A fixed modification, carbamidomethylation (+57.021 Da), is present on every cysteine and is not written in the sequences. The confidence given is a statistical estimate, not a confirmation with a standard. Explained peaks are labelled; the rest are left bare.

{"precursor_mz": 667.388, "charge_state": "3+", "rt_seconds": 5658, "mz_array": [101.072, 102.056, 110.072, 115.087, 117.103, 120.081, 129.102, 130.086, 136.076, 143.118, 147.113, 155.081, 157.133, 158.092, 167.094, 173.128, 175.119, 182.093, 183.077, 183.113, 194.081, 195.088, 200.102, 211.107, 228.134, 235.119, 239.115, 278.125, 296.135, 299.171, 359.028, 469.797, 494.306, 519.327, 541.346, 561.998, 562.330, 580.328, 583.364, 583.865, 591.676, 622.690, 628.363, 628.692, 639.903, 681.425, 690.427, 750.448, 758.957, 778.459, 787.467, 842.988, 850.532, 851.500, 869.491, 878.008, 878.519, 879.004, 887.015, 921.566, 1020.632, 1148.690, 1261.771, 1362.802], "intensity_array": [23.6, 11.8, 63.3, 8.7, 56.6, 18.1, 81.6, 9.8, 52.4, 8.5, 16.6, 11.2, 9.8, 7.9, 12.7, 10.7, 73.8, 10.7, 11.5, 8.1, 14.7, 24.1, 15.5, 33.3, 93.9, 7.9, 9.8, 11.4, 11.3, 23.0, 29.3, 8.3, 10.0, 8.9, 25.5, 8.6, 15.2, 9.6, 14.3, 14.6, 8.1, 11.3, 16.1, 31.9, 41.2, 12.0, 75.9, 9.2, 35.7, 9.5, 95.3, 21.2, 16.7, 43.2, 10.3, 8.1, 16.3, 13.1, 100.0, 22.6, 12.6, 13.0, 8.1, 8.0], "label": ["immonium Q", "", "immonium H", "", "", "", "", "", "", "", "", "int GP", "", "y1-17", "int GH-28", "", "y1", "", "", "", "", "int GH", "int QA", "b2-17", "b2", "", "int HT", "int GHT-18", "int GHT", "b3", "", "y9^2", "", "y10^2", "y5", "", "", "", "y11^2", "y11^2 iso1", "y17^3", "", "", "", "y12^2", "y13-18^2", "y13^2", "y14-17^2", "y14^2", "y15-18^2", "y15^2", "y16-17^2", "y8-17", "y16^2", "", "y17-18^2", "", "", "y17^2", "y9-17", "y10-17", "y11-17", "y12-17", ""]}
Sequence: VQAQGHTLQVAGLRGPVLR, probability 0.99
PTMs: none | Molecular formula: C87H150N30O24 | Theoretical neutral mass: 1999.1439 Da | Share of listed intensity explained: 66% | Cleavages seen: 11 of 18 | Protein match: Aldehyde dehydrogenase family 16 member A1 (ALDH16A1, Q8IZ83) | Taxon: Homo sapiens | Order not shown by the fragments: V1-Q2, A11-R14, G15-L18

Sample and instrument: Organism(s): Homo sapiens. Experimental condition: material: peripheral blood mononuclear cells; treatment: untreated control; extract: cytoplasmic proteins; method: LC-MS/MS, Q Exactive. Protein digestion was performed with trypsin. The spectra were recorded with HCD fragmentation.